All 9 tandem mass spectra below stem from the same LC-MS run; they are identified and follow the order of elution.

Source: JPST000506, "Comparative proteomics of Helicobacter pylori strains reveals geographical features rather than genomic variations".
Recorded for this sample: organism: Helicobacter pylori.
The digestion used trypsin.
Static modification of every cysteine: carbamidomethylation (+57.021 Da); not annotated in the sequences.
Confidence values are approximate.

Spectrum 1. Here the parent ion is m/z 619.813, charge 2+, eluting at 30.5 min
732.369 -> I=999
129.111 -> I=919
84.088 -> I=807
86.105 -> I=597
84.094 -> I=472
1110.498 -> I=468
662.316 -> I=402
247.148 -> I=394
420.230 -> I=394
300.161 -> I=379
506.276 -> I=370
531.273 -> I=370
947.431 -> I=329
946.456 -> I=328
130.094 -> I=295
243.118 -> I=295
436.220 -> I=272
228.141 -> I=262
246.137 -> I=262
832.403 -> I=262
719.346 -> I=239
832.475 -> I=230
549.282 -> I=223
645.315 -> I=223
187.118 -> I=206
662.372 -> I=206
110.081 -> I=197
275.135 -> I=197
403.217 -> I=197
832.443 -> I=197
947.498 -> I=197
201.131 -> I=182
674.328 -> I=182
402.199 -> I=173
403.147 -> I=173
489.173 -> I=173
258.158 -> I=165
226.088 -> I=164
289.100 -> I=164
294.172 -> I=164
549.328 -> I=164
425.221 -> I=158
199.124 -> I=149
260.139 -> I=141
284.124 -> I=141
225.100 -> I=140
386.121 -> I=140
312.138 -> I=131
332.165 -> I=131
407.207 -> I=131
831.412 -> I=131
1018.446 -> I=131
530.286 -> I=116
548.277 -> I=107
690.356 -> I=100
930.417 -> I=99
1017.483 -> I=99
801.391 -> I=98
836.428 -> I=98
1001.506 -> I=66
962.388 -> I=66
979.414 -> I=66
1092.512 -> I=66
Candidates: {"KYDGINQCLK": "90%"}
Mods: only the fixed ones; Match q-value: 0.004
Fragment annotation: 420.23 y3 | 548.28 y4 | 662.32 y5 | 832.44 y7 | 1110.50 y9 | 979.41 b8 | 1092.51 b9 | 645.32 y5-NH3 | 930.42 y8-NH3 | 275.14 b2-NH3 | 674.33 b6-NH3 | 801.39 b7-H2O | 962.39 b8-NH3

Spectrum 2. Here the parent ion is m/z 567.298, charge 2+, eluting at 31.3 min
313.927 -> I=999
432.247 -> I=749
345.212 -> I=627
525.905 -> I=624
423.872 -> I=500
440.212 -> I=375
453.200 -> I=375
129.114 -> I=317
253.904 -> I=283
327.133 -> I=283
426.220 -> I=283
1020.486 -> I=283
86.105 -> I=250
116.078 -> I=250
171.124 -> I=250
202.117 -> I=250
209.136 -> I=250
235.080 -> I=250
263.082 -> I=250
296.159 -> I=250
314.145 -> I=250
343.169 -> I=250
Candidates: {"LGADM(ox)VVSPTK": "90%"}
Mods: oxidation on M5; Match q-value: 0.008
Fragment annotation: 345.21 y3 | 432.25 y4 | 1020.49 y10 | 440.21 b5-CH4SO

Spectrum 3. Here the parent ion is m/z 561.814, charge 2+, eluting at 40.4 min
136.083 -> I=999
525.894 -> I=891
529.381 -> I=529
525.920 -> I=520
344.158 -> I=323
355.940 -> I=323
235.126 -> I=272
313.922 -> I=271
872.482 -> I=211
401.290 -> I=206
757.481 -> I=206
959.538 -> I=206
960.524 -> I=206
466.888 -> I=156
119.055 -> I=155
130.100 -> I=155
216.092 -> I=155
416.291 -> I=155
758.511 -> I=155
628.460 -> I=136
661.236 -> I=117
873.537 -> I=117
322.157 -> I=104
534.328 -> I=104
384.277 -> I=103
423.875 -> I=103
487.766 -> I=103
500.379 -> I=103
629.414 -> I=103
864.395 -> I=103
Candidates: {"YSDEVIIRK": "99%"}
Mods: none; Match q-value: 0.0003
Fragment annotation: 416.29 y3 | 529.38 y4 | 757.48 y6 | 959.54 y8

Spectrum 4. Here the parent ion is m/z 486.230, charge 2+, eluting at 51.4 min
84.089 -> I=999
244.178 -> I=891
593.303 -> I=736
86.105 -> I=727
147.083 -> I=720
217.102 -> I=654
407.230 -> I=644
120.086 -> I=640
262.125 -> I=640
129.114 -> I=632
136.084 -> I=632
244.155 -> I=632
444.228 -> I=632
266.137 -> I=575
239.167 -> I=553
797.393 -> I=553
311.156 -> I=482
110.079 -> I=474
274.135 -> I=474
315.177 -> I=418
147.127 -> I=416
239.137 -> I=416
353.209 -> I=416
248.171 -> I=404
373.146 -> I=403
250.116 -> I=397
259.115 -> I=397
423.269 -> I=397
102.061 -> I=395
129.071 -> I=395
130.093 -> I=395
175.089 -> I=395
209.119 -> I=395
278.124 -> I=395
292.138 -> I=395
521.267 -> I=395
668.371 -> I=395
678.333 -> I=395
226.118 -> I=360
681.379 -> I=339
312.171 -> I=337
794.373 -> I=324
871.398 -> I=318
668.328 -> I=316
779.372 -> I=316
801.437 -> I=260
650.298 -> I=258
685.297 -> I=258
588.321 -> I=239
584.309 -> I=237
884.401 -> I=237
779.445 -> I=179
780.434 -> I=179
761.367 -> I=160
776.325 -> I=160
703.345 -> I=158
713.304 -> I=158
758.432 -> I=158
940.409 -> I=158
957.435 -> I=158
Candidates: {"SSEFNYPK": "90%"}
Mods: none; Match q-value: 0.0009
Fragment annotation: 407.23 y3 | 521.27 y4 | 668.33 y5 | 797.39 y6 | 884.40 y7 | 779.37 y6-H2O

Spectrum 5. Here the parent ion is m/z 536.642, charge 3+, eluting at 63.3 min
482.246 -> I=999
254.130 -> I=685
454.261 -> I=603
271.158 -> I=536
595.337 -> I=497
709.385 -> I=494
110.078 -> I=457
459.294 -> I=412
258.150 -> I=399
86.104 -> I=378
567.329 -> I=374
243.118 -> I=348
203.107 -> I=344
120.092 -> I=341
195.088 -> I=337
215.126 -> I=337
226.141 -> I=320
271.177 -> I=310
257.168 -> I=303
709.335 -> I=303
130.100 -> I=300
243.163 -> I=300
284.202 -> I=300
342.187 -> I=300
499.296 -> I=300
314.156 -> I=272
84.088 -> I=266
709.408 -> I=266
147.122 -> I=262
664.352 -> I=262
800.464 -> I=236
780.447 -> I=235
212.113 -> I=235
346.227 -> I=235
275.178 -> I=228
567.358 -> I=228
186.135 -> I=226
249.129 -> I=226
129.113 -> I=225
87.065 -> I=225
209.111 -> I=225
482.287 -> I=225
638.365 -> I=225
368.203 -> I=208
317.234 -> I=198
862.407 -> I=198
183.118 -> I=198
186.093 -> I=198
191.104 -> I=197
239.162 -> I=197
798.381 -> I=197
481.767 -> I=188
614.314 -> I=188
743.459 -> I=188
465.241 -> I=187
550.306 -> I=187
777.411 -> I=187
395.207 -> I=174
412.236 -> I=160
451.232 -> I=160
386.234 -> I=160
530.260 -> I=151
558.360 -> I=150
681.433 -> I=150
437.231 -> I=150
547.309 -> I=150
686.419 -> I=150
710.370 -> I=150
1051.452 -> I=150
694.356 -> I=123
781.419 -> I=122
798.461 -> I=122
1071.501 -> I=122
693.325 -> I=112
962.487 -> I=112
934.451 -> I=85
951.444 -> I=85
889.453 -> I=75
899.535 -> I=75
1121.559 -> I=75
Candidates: {"RNPNINVGGGAVIAQK": "99%"}
Mods: none; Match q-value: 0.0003
Fragment annotation: 459.29 y4 | 558.36 y5 | 686.42 y7 | 800.46 y9 | 899.54 y10 | 368.20 b3 | 482.25 b4 | 595.34 b5 | 709.39 b6 | 258.15 y2-NH3 | 254.13 b2-NH3 | 962.49 b10-NH3 | 129.11 a1

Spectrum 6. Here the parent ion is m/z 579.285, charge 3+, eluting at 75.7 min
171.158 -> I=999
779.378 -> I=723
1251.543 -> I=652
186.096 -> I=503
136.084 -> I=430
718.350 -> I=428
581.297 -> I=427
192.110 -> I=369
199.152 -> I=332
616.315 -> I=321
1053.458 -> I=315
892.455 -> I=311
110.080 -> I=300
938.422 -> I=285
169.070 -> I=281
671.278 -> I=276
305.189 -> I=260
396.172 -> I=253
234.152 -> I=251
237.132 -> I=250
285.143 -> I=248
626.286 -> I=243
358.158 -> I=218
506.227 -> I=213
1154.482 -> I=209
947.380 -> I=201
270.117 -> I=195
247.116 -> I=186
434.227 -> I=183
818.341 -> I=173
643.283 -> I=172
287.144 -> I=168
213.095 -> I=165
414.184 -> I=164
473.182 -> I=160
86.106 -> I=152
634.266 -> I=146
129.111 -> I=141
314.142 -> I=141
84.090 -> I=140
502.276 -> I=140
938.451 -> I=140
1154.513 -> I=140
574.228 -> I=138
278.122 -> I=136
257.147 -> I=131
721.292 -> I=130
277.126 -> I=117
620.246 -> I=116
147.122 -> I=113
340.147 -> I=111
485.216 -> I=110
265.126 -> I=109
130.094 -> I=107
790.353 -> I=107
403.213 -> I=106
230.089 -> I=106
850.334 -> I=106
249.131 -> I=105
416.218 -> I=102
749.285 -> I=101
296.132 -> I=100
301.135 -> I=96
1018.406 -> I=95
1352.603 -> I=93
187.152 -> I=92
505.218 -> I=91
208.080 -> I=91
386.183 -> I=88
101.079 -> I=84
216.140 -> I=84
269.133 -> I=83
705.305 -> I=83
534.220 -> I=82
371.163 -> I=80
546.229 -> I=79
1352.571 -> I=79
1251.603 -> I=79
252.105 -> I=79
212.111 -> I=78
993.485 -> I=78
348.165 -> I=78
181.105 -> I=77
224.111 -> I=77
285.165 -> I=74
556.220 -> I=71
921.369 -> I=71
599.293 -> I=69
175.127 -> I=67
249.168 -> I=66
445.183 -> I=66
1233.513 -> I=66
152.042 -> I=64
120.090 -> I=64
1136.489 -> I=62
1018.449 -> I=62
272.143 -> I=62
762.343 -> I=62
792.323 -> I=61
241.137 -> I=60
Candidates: {"VVGQTPTDGYHFEASK": "99%"}
Mods: none; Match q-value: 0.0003
Fragment annotation: 434.23 y4 | 581.30 y5 | 718.35 y6 | 938.45 y8 | 1053.46 y9 | 1154.51 y10 | 1251.54 y11 | 626.29 y11^2 | 1352.60 y12 | 416.22 y4-H2O | 1136.49 y10-H2O

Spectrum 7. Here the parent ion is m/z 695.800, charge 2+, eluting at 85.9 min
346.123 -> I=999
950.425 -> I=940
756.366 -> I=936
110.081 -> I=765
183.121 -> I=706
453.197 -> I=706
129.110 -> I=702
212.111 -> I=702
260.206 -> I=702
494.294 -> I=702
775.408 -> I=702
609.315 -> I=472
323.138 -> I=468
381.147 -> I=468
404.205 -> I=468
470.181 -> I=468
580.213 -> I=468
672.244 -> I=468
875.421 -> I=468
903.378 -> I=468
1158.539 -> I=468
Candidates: {"ETQEM(ox)M(ox)DFSIK": "90%"}
Mods: oxidation on M5 and oxidation on M6; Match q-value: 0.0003
Fragment annotation: 494.29 y4 | 609.32 y5 | 756.37 y6 | 903.38 y7 | 470.18 b4-H2O

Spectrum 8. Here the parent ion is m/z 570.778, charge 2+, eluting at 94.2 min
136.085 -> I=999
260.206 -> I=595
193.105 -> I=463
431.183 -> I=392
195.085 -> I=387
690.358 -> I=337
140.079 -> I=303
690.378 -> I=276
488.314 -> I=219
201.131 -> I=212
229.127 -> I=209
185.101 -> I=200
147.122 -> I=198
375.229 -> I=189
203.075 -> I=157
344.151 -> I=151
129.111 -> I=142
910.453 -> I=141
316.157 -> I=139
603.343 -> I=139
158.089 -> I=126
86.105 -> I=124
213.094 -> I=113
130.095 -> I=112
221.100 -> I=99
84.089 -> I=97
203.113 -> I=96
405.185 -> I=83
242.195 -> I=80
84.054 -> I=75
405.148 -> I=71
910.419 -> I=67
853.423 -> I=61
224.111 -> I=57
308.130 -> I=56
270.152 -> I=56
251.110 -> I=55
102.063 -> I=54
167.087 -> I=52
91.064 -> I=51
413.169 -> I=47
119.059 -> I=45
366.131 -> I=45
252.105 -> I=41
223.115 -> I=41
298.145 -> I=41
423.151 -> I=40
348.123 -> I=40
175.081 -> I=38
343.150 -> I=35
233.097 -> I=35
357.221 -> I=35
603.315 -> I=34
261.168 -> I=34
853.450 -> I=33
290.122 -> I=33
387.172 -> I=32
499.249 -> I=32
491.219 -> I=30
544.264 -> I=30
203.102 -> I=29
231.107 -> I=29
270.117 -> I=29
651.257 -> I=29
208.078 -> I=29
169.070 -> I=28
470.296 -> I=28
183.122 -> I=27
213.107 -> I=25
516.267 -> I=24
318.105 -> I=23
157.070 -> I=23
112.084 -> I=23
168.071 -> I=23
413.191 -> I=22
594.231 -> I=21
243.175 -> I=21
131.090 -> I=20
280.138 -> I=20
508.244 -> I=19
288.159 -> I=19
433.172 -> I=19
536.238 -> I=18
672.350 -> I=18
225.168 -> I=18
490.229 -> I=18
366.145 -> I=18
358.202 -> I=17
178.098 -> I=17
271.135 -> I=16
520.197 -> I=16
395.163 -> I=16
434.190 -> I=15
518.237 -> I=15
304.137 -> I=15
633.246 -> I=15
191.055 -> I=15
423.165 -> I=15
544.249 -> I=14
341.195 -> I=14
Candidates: {"ETGYSDLDLK": "90%"}
Mods: none; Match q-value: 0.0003
Fragment annotation: 375.23 y3 | 488.31 y4 | 603.34 y5 | 690.36 y6 | 853.42 y7 | 910.45 y8 | 243.18 y2-NH3 | 357.22 y3-H2O | 358.20 y3-NH3 | 470.30 y4-H2O | 672.35 y6-H2O | 433.17 b4-H2O | 520.20 b5-H2O | 203.10 a2

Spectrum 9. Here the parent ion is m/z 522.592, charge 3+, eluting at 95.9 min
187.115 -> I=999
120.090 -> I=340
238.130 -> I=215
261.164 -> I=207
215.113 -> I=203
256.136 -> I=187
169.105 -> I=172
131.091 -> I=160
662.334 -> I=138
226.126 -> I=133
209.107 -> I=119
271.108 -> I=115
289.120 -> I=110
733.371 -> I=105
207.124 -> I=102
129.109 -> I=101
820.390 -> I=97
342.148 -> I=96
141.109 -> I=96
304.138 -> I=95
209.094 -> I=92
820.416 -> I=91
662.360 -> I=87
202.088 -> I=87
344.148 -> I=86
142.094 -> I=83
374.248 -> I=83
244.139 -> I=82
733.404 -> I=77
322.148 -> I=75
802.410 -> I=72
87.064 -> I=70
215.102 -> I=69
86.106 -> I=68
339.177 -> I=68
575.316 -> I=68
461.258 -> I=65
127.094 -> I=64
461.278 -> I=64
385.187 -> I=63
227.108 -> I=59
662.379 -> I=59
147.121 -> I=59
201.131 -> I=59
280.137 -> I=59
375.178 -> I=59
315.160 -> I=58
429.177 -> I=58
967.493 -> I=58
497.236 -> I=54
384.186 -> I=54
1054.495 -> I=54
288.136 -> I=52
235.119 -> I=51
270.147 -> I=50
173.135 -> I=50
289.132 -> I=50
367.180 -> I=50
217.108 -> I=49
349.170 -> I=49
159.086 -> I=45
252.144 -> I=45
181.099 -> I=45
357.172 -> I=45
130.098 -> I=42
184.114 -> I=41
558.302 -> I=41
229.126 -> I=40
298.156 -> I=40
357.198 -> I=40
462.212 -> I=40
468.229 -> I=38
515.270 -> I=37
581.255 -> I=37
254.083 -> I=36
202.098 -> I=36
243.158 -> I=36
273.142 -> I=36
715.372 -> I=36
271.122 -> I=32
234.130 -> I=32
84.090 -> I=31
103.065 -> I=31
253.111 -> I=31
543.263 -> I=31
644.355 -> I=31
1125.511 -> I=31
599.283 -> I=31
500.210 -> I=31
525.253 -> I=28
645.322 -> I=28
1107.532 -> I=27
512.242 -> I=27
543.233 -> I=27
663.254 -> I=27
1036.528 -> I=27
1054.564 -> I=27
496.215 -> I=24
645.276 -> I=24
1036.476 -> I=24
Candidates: {"DVEPASFSASNSINK": "90%"}
Mods: none; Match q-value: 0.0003
Fragment annotation: 461.28 y4 | 575.32 y5 | 662.33 y6 | 733.37 y7 | 820.42 y8 | 967.49 y9 | 215.10 b2 | 344.15 b3 | 512.24 b5 | 645.32 y6-NH3 | 715.37 y7-H2O | 802.41 y8-H2O | 1107.53 y11-H2O | 581.26 b6-H2O